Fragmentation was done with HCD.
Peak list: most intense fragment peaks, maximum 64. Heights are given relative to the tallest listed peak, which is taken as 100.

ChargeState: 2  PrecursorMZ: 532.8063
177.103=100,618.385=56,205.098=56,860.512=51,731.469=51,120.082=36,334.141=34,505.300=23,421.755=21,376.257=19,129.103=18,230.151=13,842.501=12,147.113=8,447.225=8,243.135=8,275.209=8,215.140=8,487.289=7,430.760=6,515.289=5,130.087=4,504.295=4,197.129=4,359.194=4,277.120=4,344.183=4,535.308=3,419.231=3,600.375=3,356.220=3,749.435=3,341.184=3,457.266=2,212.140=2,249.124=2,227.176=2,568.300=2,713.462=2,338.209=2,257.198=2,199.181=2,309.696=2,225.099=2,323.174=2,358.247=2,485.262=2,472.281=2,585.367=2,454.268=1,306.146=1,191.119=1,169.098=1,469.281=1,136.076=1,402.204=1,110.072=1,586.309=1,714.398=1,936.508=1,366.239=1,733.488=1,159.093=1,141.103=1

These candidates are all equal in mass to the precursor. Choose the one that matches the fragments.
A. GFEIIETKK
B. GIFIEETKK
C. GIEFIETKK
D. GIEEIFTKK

Best fit: A
Looking at matched b and y ions, we get 14 for A, 5 for B, 8 for C and 4 for D.

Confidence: 99%
Annotation:
120.082: F immonium
129.103: y1-H2O
130.087: y1-NH3
147.113: y1
177.103: a2
199.181: int(II-CO)
205.098: b2
212.140: int(TK-H2O)
215.140: int(EI-CO)
227.176: int(II)
230.151: int(TK)
243.135: int(EI)
249.124: int(FE-CO)
257.198: y2-H2O
275.209: y2
277.120: int(FE)
306.146: a3
309.696: y5++
334.141: b3
338.209: int(EII-H2O)
341.184: int(ETK-H2O)
344.183: int(IET)
356.220: int(EII)
358.247: y3-H2O
359.194: int(ETK)
366.239: y6++
376.257: y3
419.231: a4
421.755: y7-H2O++
430.760: y7++
447.225: b4
457.266: int(IIET)
472.281: int(IETK)
485.262: int(EIIE)
487.289: y4-H2O
504.295: y8++
505.300: y4
600.375: y5-H2O
618.385: y5
713.462: y6-H2O
731.469: y6
842.501: y7-H2O
860.512: y7